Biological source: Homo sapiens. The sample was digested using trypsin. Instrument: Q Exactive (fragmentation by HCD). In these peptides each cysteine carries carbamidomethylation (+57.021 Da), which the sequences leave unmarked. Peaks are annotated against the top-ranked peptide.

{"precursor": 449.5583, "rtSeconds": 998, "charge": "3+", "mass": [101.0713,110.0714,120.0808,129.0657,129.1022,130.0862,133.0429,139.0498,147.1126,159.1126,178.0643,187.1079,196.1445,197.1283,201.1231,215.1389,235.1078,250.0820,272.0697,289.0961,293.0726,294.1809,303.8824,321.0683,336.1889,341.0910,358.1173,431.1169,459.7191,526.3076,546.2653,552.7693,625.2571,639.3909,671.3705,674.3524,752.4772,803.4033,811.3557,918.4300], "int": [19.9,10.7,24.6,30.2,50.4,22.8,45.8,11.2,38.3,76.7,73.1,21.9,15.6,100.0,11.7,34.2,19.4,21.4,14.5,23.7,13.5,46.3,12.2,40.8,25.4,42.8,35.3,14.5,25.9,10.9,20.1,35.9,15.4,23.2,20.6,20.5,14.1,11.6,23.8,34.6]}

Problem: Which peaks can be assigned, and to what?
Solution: 147.1126 = y1+; 294.1809 = y2+; 546.2653 = y4+; 803.4033 = y6+; 918.4300 = y7+; 459.7191 = y7++; 552.7693 = y9++; 129.1022 = y1-H2O+; 130.0862 = y1-NH3+; 215.1389 = a2+; 110.0714 = H immonium; 120.0808 = F immonium

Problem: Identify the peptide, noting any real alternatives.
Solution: EISVDEKHDFK (prob. 99%)

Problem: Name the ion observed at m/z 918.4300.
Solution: m/z 918.4300, ion y7+, the last 7 residues (DEKHDFK), charge 1+.

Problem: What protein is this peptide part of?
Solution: Myomesin-1 (MYOM1, P52179), residues 1397 to 1407.

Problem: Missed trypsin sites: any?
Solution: n = 1; after K7.